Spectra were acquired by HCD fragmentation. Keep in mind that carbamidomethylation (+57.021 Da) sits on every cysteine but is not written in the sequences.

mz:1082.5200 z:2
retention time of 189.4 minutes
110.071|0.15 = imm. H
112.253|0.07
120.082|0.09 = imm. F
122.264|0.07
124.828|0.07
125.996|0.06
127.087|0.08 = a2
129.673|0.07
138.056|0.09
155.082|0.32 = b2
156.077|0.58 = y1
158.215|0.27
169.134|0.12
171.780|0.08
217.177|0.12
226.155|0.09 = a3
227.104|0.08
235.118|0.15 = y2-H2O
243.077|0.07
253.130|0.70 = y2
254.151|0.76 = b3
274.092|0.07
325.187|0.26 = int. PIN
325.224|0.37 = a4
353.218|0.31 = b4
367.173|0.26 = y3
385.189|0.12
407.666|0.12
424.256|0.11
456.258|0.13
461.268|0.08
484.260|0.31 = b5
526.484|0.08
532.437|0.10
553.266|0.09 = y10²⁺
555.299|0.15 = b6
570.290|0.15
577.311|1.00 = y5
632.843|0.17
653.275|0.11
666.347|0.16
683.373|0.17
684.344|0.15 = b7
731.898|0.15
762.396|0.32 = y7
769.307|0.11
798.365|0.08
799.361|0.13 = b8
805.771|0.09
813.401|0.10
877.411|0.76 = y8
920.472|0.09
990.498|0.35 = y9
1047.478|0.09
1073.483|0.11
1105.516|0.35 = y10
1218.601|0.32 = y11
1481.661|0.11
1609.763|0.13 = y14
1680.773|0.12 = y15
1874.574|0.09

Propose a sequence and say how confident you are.
- GPVVMAEDFLDIN[+0.9840]GQPINPH, 0.90

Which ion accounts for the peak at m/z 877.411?
The ion y8 accounts for m/z 877.411: the last 8 residues (NGQPINPH), charge 1+.

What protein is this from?
V-type proton ATPase subunit B, kidney isoform (ATP6V1B1, P15313), residues 136 to 155.